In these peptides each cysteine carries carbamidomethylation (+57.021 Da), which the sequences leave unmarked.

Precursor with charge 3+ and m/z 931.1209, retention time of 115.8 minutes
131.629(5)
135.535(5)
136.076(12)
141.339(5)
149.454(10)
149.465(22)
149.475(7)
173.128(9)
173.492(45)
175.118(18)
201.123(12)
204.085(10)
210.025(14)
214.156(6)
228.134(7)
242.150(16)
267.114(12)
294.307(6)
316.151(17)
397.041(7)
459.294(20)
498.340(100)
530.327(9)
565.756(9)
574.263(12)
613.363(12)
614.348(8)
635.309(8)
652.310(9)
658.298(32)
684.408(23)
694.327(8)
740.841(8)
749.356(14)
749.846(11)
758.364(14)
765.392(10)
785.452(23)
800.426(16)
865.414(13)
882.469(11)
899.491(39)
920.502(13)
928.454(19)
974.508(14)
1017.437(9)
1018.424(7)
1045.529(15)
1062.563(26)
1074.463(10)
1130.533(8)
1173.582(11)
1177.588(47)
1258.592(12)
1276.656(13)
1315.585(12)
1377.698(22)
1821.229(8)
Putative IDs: {"IQGSEHLYSDQGVTVDYNTADPLIR": "almost certain, 99%"}
Modifications: none; Formula: C121H187N33O43; Calculated mass: 2790.3461 Da; Error: -1.9 ppm; Bonds covered: 17 of 24; Protein's organism: Mus musculus
Peaks accounted for: 136.08 is immonium Y; 173.13 is internal VT-CO; 175.12 is y1; 201.12 is internal VT; 214.16 is a2; 242.15 is b2; 316.15 is internal TVD; 498.34 is y4; 565.76 is b10++; 613.36 is y5; 652.31 is b6; 658.30 is b12++; 684.41 is y6; 749.36 is b14-H2O++; 749.85 is b14-NH3++; 758.36 is b14++; 765.39 is b7; 785.45 is y7; 865.41 is b16++; 882.47 is y8-NH3; 899.49 is y8; 928.45 is b8; 1045.53 is y9-NH3; 1062.56 is y9; 1130.53 is b10; 1177.59 is y10; 1258.59 is b11; 1276.66 is y11; 1315.59 is b12; 1377.70 is y12

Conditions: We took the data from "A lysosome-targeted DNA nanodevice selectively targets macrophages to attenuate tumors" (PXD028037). This sample is of Mus musculus origin. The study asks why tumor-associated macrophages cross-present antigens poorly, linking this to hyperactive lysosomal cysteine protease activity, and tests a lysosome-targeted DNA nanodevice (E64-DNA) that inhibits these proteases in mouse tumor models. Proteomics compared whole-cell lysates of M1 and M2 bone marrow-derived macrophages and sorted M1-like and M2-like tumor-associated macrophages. The sample was digested using trypsin. Fragmentation by HCD; spectra measured on Orbitrap Fusion Lumos.